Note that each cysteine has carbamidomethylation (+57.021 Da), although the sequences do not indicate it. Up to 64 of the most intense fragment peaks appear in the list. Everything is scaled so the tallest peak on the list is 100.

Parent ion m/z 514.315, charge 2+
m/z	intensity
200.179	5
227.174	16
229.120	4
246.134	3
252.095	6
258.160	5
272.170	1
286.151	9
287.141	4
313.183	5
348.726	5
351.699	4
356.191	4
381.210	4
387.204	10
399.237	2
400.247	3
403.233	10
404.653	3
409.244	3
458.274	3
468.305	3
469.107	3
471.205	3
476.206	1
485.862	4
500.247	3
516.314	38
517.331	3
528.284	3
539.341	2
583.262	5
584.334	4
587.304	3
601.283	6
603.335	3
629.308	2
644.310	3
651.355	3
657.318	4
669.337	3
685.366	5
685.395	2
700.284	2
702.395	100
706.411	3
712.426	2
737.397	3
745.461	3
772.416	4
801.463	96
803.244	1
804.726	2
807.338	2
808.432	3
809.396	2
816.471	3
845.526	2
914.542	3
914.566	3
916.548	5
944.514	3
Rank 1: LIVWLVER 0.98
Modified residues: none
Molecular formula: C50H82N12O11
Protein: Toxin RelE1 (relE1, Q9AA09)
Protein positions: 18-25
Measured neutral mass: 1026.615 Da
Residues the ladder does not order: V6-R8
Fragment ions:
227.174 b2
229.120 internal-VE
286.151 y2-H2O
351.699 y5^2+
399.237 internal-IVW
403.233 y3
516.314 y4
528.284 internal-WLVE
685.366 y5-NH3
702.395 y5
801.463 y6
914.542 y7

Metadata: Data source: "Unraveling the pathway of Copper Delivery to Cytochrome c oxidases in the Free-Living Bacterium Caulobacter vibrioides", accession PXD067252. Organism of origin: Caulobacter vibrioides NA1000. Sample conditions: strain: NA1000; material: whole cells. For digestion, trypsin was used. For these measurements the instrument was timsTOF Pro.